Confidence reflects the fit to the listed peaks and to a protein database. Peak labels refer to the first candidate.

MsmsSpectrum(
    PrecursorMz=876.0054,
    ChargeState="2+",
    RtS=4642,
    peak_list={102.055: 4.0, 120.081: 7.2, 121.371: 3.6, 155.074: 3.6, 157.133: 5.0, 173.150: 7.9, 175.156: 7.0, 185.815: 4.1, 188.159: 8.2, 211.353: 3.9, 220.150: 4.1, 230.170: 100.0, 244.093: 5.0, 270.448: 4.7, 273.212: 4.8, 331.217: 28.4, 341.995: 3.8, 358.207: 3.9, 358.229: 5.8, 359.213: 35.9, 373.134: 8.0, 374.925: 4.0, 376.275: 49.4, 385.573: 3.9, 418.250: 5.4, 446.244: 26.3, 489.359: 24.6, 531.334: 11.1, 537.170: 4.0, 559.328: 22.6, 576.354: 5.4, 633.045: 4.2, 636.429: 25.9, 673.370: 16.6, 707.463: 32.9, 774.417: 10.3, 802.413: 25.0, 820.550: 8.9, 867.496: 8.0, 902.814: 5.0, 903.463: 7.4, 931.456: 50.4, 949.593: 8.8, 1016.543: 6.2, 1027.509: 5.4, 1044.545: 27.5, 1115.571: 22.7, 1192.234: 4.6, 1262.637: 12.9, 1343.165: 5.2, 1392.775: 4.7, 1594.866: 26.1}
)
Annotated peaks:
ion	m/z
imm E	102.06
imm F	120.08
tag ion	230.17
internal NE	244.09
a1+	331.22
b1+	359.21
internal NEE	373.13
y1+	376.28
a2+	418.25
b2+	446.24
y2+	489.36
a3+	531.33
b3+	559.33
y3+	636.43
b4+	673.37
y4+	707.46
a5+	774.42
b5+	802.41
y5+	820.55
p-NH3++	867.50
a6+	903.46
b6+	931.46
y6+	949.59
a7+	1016.54
b7-NH3+	1027.51
b7+	1044.55
b8+	1115.57
b9+	1262.64
Best hit: (+229.16)-ESLNEEIAFLK(+229.16) (99%)
Mods: a TMT 6/10/11-plex tag on the N-terminus and a TMT 6/10/11-plex tag on K11
Chemical formula: C74[13C]8H133N15[15N]2O24
Calculated mass: 1749.9918 Da
Intensity explained: 81%
Bond coverage: 10 of 10
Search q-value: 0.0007
Precursor neutral mass: 1749.996 Da
Termini: one end was not made by the enzyme

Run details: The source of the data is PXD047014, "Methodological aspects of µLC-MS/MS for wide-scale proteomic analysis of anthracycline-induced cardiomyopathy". The analysed material came from Oryctolagus cuniculus. Sample details: strain: New Zealand White; material: left ventricular myocardium; tmt channels: daunorubicin-treated and saline control, 3 animals each. Proteolytic enzyme: trypsin. Fragment spectra were generated by HCD and measured on Q Exactive.